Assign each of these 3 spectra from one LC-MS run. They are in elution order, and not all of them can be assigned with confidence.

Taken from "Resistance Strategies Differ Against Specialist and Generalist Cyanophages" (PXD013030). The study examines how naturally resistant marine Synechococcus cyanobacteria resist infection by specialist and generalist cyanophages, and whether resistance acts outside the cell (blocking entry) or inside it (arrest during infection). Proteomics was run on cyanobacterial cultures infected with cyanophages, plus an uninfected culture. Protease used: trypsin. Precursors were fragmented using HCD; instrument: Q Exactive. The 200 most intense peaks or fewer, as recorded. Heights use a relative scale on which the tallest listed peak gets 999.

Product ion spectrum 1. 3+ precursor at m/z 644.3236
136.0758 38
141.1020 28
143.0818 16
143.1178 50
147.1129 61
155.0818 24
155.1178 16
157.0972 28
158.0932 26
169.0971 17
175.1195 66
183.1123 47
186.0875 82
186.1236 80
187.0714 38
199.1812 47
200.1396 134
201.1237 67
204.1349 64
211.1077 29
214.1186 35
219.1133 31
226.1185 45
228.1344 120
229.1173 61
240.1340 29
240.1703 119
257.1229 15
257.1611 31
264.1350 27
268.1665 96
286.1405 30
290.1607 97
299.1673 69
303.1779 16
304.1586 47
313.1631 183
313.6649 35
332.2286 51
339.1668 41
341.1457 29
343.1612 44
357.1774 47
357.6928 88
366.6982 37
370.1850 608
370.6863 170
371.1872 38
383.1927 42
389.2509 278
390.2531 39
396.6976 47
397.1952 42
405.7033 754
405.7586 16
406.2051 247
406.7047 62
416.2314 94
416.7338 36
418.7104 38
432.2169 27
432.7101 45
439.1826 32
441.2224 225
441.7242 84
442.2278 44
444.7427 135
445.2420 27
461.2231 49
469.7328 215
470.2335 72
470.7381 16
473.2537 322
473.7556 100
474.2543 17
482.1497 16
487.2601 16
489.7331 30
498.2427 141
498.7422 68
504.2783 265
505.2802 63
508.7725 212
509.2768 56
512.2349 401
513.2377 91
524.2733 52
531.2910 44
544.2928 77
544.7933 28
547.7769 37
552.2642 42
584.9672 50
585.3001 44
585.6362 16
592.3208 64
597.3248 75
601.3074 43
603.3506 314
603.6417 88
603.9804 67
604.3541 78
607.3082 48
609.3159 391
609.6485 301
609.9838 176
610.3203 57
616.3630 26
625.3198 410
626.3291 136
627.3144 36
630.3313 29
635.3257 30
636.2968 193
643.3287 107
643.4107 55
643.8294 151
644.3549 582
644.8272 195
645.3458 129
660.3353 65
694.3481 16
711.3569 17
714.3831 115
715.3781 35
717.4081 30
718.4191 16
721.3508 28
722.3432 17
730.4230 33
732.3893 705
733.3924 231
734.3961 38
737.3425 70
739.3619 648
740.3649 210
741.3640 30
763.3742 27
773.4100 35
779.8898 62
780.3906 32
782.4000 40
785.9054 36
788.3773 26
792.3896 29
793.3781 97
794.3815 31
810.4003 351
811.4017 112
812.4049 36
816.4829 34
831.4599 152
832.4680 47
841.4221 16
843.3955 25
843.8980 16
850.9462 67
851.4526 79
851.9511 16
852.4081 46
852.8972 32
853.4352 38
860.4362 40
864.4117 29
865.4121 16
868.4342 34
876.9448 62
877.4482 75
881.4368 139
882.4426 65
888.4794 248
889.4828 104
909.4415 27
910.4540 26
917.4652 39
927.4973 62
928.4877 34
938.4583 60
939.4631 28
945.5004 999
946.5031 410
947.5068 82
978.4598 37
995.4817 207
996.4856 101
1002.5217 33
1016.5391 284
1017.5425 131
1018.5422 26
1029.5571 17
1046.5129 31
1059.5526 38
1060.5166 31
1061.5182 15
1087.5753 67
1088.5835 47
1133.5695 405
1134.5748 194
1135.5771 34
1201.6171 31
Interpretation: unidentified
Observed mass: 1929.949 Da
Several fragments fit a peptide of similar m/z: QDEGSIELDGAR [z=2] - y1 175.1195, y3 303.1779, y5 531.2910, y6 660.3353, y7 773.4100, y9 917.4652, y10 1046.5129

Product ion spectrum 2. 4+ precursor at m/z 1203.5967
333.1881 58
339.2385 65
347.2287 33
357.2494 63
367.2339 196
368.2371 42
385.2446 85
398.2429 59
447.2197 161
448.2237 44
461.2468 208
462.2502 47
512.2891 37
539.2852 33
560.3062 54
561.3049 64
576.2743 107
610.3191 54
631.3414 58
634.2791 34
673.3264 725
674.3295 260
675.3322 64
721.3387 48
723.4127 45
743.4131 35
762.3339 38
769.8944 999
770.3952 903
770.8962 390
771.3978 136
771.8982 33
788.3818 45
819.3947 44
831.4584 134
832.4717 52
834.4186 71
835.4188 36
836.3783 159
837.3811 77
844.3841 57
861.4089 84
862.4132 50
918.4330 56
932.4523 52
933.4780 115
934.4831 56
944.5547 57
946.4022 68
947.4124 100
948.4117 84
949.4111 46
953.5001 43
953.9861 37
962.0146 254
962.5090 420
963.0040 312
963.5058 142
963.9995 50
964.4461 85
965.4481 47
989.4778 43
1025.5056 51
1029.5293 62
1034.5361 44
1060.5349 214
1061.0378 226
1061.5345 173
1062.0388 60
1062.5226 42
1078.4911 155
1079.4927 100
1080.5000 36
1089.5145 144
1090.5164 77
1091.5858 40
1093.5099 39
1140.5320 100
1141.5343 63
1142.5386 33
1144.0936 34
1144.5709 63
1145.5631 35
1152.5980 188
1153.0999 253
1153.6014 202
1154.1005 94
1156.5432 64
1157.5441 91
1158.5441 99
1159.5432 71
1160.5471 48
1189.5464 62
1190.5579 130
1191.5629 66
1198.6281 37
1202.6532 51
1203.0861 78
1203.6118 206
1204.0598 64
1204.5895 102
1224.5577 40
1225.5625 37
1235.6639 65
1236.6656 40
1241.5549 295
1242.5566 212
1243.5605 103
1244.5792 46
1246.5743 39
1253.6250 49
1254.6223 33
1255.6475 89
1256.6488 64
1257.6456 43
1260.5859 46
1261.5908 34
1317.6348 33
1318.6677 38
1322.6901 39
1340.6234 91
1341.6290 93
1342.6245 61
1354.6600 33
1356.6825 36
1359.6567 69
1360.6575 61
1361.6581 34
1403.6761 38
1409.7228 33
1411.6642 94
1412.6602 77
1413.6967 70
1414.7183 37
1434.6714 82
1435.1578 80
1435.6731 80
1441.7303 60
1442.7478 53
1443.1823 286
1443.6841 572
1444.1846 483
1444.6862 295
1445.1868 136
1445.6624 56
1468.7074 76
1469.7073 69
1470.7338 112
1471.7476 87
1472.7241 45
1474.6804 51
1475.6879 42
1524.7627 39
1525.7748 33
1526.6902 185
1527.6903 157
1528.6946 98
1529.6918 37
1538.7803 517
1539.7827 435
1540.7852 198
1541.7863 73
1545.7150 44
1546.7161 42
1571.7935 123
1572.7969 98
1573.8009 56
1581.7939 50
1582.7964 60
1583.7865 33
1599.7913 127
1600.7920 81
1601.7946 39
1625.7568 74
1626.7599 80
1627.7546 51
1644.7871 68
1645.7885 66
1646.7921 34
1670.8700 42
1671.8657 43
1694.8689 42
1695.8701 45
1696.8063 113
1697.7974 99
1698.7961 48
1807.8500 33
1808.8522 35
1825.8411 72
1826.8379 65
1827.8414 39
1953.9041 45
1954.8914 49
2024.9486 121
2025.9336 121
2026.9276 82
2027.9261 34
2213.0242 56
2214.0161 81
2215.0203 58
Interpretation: no peptide assigned
Observed mass: 4810.358 Da

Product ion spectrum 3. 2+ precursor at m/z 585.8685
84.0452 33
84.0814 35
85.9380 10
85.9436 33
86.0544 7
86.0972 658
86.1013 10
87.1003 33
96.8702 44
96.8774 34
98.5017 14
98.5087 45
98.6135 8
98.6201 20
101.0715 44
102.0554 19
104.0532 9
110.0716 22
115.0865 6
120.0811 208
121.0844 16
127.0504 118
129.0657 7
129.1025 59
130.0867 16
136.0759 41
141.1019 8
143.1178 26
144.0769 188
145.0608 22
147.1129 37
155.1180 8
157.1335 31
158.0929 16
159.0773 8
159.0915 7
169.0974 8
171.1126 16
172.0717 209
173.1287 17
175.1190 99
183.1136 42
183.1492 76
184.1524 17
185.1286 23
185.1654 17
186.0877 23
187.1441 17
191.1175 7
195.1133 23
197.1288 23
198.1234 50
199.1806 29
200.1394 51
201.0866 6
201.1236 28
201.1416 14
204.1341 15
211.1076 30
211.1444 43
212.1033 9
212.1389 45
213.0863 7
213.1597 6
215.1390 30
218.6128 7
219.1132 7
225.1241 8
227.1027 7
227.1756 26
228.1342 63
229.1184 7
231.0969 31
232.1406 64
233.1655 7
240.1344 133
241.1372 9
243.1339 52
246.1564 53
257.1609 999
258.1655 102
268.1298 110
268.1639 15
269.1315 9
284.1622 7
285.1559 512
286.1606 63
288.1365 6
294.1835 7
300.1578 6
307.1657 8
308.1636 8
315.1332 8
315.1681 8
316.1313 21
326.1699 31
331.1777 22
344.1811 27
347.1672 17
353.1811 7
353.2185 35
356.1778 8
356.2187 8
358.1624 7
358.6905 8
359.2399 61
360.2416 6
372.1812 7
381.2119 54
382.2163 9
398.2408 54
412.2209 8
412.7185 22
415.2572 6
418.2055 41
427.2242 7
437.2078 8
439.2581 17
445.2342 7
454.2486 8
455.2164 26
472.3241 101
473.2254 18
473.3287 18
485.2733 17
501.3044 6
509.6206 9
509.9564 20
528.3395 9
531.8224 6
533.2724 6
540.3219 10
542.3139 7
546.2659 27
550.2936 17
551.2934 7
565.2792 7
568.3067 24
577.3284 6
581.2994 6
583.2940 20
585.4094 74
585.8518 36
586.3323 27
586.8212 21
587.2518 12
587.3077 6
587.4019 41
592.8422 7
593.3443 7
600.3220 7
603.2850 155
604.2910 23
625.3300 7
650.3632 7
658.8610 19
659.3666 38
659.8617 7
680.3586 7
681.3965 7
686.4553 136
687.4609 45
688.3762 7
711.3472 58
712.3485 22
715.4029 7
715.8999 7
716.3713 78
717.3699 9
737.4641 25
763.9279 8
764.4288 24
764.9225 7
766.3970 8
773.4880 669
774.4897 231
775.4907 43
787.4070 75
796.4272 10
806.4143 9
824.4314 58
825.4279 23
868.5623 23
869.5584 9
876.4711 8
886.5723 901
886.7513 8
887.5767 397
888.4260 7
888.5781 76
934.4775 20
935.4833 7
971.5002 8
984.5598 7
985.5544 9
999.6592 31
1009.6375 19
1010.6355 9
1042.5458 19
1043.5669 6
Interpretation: unknown
Observed mass: 1169.722 Da